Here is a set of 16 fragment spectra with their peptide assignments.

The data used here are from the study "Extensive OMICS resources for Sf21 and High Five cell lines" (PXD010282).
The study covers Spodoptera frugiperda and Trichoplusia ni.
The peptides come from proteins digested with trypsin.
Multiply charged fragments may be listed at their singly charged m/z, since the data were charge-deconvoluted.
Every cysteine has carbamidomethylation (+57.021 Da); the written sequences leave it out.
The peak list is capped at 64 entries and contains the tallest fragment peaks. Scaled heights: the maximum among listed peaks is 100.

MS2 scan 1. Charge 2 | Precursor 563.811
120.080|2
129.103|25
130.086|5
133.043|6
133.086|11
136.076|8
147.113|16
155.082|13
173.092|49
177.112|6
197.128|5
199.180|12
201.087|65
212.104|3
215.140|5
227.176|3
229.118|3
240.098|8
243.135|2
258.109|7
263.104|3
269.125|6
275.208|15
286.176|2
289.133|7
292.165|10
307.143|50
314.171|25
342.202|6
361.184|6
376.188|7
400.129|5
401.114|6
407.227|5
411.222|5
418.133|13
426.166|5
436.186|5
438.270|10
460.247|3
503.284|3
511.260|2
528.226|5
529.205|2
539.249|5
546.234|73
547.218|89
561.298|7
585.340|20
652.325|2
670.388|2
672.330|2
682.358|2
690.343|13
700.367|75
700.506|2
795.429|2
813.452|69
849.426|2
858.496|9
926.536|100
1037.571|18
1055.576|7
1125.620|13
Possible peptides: {"AELIDFYKK": "99%"}
PTMs: none
Formula: C54H83N11O15
Monoisotopic mass: 1125.6070 Da
Marked peaks:
y7 926.536
y5 700.367
y6 813.452
b2 201.087
a2 173.092
b3 314.171
y1-H2O 129.103
y4 585.340
y8-H2O 1037.571
y1 147.113
y2 275.208
int LI-CO 199.180
int YK 292.165
y3 438.270
imm(Y) 136.076
y8 1055.576
int IDF 376.188
int LID 342.202
y1-NH3 130.086
int EL-CO 215.140
y6^2 407.227
int DFY 426.166
int IDFY 539.249
int LI 227.176
int ID 229.118
int DF 263.104
imm(F) 120.080
int EL 243.135
a3 286.176
y5-H2O 682.358

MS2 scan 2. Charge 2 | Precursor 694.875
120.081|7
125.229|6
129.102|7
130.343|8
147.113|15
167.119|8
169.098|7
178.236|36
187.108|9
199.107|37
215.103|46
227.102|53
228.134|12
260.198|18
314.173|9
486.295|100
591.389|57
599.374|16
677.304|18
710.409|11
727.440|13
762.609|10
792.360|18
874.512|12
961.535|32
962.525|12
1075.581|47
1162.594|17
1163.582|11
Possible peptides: {"VDVNSFQLPELK": "99%"}
PTMs: none
Formula: C63H101N15O20
Monoisotopic mass: 1387.7347 Da
Marked peaks:
y4 486.295
int PE 227.102
y9 1075.581
b2 215.103
int PE-CO 199.107
y8 961.535
y2 260.198
y5 599.374
y1 147.113
y6 727.440
y7 874.512
y6-NH3 710.409
a2 187.108
b3 314.173
imm(F) 120.081
y1-H2O 129.102

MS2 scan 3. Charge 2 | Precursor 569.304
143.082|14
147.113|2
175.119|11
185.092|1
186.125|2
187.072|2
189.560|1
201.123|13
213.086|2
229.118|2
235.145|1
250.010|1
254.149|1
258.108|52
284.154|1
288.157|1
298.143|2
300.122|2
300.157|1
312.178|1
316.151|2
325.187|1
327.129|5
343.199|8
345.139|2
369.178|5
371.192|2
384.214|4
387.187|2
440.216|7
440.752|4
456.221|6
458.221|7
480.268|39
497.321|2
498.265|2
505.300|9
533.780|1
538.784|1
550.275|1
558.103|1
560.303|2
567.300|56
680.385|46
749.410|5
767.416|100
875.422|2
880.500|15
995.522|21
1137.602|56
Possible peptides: {"AADLSLSPAHR": "99%"}
PTMs: none
Formula: C48H80N16O16
Monoisotopic mass: 1136.5938 Da
Marked peaks:
y7 767.416
parent 1137.602
y5 567.300
b3 258.108
y6 680.385
y4 480.268
y9 995.522
y8 880.500
b2 143.082
int LS 201.123
y1 175.119
a4 343.199
b5 458.221
b5-H2O 440.216
y7-H2O 749.410
y7^2 384.214
y8^2 440.752
int DLS 316.151
b4 371.192
parent-H2O^2 560.303
int DL 229.118
y9^2 498.265
int ADLS 387.187
int AD 187.072
int ADL 300.157
y10^2 533.780
y2 312.178
y5^2 284.154
y5-NH3 550.275
int SLS 288.157
int SP 185.092

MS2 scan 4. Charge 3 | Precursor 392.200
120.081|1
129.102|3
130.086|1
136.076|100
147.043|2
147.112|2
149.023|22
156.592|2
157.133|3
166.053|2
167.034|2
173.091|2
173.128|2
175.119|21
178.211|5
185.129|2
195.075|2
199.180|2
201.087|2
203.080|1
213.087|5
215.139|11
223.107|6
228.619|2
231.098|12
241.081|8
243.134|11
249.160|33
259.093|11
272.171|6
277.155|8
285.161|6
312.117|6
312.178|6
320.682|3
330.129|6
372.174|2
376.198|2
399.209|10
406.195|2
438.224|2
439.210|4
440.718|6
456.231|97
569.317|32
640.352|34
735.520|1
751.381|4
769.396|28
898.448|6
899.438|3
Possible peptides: {"YLEEALGSHR": "99%"}
PTMs: none
Formula: C51H79N15O17
Monoisotopic mass: 1173.5778 Da
Marked peaks:
imm(Y) 136.076
y4 456.231
y6 640.352
a2 249.160
y5 569.317
y7 769.396
y1 175.119
int EE-CO 231.098
int LE 243.134
int EE 259.093
int LE-CO 215.139
y3 399.209
int EE-H2O 241.081
b2 277.155
y8-H2O^2 440.718
int EEA-H2O 312.117
int EEA 330.129
y5^2 285.161
y2 312.178
y8 898.448
y7-H2O 751.381
y4-NH3 439.210
int AL-CO 157.133
y6^2 320.682
int LEE 372.174
int EA 201.087
y2^2 156.592
y7-H2O^2 376.198
y4-H2O 438.224
int AL 185.129
int EA-CO 173.091
b3 406.195
y4^2 228.619

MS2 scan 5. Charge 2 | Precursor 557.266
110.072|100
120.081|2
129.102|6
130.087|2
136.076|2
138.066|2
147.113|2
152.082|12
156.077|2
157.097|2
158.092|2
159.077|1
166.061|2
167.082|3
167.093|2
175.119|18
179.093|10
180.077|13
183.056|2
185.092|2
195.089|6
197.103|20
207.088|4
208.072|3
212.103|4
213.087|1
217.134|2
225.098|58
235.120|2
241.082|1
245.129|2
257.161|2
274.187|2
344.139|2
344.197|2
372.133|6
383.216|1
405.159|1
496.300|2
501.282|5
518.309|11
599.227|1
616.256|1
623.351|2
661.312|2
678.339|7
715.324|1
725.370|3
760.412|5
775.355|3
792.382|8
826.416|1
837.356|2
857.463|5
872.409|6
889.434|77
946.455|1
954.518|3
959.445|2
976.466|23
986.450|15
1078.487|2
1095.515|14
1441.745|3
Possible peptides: {"HSPNCPFVR": "99%"}
PTMs: only the fixed ones
Formula: C48H72N16O13S
Monoisotopic mass: 1112.5185 Da
Marked peaks:
imm(H) 110.072
y7 889.434
b2 225.098
y8 976.466
a2 197.103
y1 175.119
y4 518.309
y6 792.382
y5 678.339
int PNC 372.133
y7-NH3 872.409
y4-NH3 501.282
b2-H2O 207.088
int PN 212.103
y6-NH3 775.355
int SP-H2O 167.082
int PF 245.129
y1-NH3 158.092
int SP-CO 157.097
y5-NH3 661.312
int SP 185.092
y8-NH3 959.445
int PFV 344.197
int PF-CO 217.134
y2-NH3 257.161
imm(F) 120.081
y2 274.187
int PNCPF 616.256
int CPF 405.159
int PNCPFV 715.324

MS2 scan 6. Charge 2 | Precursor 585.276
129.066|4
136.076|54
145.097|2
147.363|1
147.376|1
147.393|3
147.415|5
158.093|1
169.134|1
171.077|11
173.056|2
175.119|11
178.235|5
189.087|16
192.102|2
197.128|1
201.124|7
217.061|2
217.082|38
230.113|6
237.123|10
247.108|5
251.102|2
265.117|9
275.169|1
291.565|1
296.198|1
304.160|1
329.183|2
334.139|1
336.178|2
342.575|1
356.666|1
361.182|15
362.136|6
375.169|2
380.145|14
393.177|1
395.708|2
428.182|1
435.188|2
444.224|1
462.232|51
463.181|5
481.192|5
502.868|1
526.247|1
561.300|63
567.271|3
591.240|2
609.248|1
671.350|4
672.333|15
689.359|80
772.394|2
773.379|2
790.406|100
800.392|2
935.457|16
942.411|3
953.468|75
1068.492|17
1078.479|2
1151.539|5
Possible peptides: {"TDYTQVTGER": "99%"}
PTMs: none
Formula: C48H76N14O20
Monoisotopic mass: 1168.5360 Da
Marked peaks:
y7 790.406
y6 689.359
y8 953.468
y5 561.300
imm(Y) 136.076
y4 462.232
b2 217.082
y9 1068.492
a2 189.087
y8-H2O 935.457
y3 361.182
y6-NH3 672.333
b3 380.145
y1 175.119
int YT-CO 237.123
int YT 265.117
int VT 201.124
int TQ 230.113
b3-H2O 362.136
b4-H2O 463.181
int YT-H2O 247.108
b4 481.192
y6-H2O 671.350
y7-NH3 773.379
int TQV 329.183
int YTQ-H2O 375.169
y7^2 395.708
y7-H2O 772.394
b5-H2O 591.240
y6-H2O^2 336.178
int YTQ 393.177
b5 609.248
y4-H2O 444.224
y2 304.160
y1-NH3 158.093

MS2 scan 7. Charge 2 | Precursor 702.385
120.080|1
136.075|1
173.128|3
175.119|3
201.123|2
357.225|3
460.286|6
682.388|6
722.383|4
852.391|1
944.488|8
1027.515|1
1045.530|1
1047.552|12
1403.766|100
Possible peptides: {"SIRPLDFDTIAR": "99%"}
PTMs: none
Formula: C62H102N18O19
Monoisotopic mass: 1402.7569 Da
Marked peaks:
parent 1403.766
y9 1047.552
b8 944.488
b6 682.388
y4 460.286
y6 722.383
b3 357.225
y1 175.119
a2 173.128
b2 201.123
imm(F) 120.080
b9-H2O 1027.515
b9 1045.530

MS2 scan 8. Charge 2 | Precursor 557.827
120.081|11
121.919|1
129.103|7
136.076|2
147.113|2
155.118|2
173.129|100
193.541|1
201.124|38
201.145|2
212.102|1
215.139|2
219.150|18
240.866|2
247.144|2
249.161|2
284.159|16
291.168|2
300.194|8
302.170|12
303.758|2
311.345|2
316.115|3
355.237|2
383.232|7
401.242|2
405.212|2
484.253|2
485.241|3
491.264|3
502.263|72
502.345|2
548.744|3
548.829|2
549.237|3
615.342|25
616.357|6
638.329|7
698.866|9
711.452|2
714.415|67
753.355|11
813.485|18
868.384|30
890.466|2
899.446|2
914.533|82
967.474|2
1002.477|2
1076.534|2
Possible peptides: {"TVTVVLPNGSK": "99%"}
PTMs: none
Formula: C49H87N13O16
Monoisotopic mass: 1113.6394 Da
Marked peaks:
a2 173.129
y9 914.533
y5 502.263
y7 714.415
b2 201.124
y6 615.342
y8 813.485
b3-H2O 284.159
b3 302.170
int VTV 300.194
b4-H2O 383.232
y1-H2O 129.103
y5-NH3 485.241
parent-H2O^2 548.829
y5-H2O 484.253
y1 147.113
b4 401.242
y4 405.212
y3 291.168
int PN 212.102

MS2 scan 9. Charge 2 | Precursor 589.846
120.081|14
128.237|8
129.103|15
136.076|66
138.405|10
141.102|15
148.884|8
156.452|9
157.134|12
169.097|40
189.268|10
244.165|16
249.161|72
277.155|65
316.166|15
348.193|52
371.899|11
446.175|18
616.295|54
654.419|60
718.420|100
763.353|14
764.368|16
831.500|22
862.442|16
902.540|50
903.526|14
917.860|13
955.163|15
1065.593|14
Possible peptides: {"IYALPM(ox)LTIK": "90%"}
PTMs: oxidation on M6
Formula: C56H95N11O14S
Monoisotopic mass: 1177.6781 Da
Marked peaks:
y6 718.420
a2 249.161
imm(Y) 136.076
b2 277.155
y6-CH4SO 654.419
b3 348.193
y8 902.540
y7 831.500
y1-H2O 129.103
y9 1065.593

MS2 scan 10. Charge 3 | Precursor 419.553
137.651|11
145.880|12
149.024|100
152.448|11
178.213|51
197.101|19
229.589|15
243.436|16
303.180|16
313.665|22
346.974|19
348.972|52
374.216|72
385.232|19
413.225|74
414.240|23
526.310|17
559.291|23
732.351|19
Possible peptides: {"RAGGALGDGGAAGAR": "90%"}
PTMs: none
Formula: C49H85N21O18
Monoisotopic mass: 1255.6381 Da
Marked peaks:
b5 413.225
y4 374.216
y7 559.291
a5 385.232
b6 526.310
y3 303.180

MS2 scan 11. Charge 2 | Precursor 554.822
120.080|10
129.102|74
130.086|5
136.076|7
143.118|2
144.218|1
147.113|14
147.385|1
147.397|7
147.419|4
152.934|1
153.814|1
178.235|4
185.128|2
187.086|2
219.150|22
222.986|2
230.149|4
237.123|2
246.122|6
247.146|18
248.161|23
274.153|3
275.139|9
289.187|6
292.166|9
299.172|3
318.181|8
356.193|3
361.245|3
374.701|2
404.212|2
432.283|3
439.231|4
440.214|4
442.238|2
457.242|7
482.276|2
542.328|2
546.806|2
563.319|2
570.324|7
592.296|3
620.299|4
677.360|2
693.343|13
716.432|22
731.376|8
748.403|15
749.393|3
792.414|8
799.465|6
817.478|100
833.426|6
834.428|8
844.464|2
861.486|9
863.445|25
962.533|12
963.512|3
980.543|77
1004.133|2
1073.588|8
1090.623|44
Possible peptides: {"KYTGINAITK": "99%"}
PTMs: none
Formula: C50H85N13O15
Monoisotopic mass: 1107.6288 Da
Marked peaks:
y8 817.478
y9 980.543
y1-H2O 129.102
y2 248.161
y7 716.432
b7 748.403
y1 147.113
b9 962.533
b2 292.166
b8 861.486
b2-NH3 275.139
b7-NH3 731.376
imm(Y) 136.076
y8-H2O 799.465
y1-NH3 130.086
y2-H2O 230.149
y9-NH3 963.512
int GINA 356.193
int INA 299.172
b2-H2O 274.153
y3 361.245
y4 432.283
b6 677.360
b7^2 374.701
int AI 185.128
b8-NH3 844.464
b5 563.319

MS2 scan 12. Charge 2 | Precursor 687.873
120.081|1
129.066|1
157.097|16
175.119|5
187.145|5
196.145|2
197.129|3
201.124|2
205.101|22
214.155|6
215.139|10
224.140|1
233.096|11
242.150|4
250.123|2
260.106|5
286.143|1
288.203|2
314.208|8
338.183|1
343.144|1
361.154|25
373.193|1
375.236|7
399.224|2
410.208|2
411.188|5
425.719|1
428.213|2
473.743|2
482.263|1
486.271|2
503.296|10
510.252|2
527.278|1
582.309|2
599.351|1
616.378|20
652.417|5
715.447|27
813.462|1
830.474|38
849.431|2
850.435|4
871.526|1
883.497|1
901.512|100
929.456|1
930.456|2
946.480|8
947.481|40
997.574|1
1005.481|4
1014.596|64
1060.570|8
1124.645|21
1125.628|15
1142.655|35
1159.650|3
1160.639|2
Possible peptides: {"TMQIADVLQSLR": "99%"}
PTMs: none
Formula: C58H103N17O19S
Monoisotopic mass: 1373.7337 Da
Marked peaks:
y8 901.512
y9 1014.596
y7 830.474
y10 1142.655
y6 715.447
b3 361.154
a2 205.101
y10-H2O 1124.645
y5 616.378
y10-NH3 1125.628
b2 233.096
y4 503.296
y3 375.236
int QI-CO 214.155
int MQ 260.106
y1 175.119
int QI 242.150
y2 288.203
y4-NH3 486.271
int QIAD 428.213
int SL 201.124
int IADV 399.224
y5-NH3 599.351
int ADV 286.143
int MQI 373.193
y9-NH3 997.574
b3-H2O 343.144
y8-H2O 883.497

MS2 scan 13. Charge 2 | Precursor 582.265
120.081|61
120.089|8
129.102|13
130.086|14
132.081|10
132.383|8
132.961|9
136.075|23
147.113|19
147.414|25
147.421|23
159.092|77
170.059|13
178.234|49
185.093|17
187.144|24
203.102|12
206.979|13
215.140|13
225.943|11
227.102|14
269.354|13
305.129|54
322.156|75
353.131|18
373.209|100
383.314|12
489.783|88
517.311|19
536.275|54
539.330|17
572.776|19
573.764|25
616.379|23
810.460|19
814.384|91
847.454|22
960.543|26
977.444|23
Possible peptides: {"WYFMYPEK": "99%"}
PTMs: none
Formula: C59H74N10O13S
Monoisotopic mass: 1162.5158 Da
Marked peaks:
y3 373.209
y6 814.384
imm(W) 159.092
a2 322.156
imm(F) 120.081
y4 536.275
y7 977.444
imm(Y) 136.075
y1 147.113
int PE 227.102
y1-NH3 130.086
y1-H2O 129.102

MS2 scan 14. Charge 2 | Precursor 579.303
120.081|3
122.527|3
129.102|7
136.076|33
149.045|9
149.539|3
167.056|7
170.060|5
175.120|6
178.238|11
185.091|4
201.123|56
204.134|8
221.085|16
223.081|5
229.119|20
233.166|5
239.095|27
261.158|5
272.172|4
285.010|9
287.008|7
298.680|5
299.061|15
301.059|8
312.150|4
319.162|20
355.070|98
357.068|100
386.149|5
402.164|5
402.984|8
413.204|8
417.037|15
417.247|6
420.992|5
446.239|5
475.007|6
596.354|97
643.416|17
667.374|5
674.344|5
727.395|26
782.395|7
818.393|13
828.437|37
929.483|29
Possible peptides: {"DITTMPLNPR": "99%"}
PTMs: none
Formula: C49H84N14O16S
Monoisotopic mass: 1156.5910 Da
Marked peaks:
y5 596.354
a2 201.123
y7 828.437
y8 929.483
y6 727.395
b2 229.119
b4-H2O 413.204
y1 175.120
y5^2 298.680
y2 272.172

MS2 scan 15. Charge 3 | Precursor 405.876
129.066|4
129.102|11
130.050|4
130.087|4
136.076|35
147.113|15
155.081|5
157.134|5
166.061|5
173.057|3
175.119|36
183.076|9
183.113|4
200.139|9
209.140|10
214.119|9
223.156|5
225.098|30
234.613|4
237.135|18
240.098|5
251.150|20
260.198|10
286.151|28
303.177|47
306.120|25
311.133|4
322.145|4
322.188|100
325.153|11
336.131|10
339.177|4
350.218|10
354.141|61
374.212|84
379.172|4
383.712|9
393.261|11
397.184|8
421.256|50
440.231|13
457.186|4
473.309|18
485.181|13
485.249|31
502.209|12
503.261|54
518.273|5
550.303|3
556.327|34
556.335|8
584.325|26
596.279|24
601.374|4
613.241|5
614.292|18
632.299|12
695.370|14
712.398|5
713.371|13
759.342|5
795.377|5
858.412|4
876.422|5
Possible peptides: {"ALHVYEEAQR": "99%"}
PTMs: none
Formula: C53H82N16O17
Monoisotopic mass: 1214.6044 Da
Marked peaks:
b3 322.188
y3 374.212
y4 503.261
b4 421.256
y2 303.177
y1 175.119
imm(Y) 136.076
a5 556.327
y4-H2O 485.249
y2-NH3 286.151
b5 584.325
int LH 251.150
y5-H2O 614.292
int HV 237.135
b6 713.371
y5 632.299
a4 393.261
int HV-CO 209.140
int LHV 350.218
a2 157.134
y7-H2O 876.422
y6 795.377
int LH-CO 223.156

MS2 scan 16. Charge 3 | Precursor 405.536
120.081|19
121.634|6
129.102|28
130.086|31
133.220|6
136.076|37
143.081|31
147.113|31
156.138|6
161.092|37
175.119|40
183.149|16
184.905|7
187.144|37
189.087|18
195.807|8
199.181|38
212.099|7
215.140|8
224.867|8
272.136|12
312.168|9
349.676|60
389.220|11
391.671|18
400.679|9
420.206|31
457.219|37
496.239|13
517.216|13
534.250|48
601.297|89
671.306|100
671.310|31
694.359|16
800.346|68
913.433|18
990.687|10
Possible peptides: {"STIIEHNMNR": "99%"}
PTMs: none
Formula: C49H83N17O17S
Monoisotopic mass: 1213.5874 Da
Marked peaks:
y5 671.306
y6 800.346
y4 534.250
y1 175.119
y7^2 457.219
int TI-CO 187.144
a2 161.092
y3 420.206
y7 913.433
y6-H2O^2 391.671
b2 189.087
y4-NH3 517.216
y2-NH3 272.136
y6^2 400.679
int TI 215.140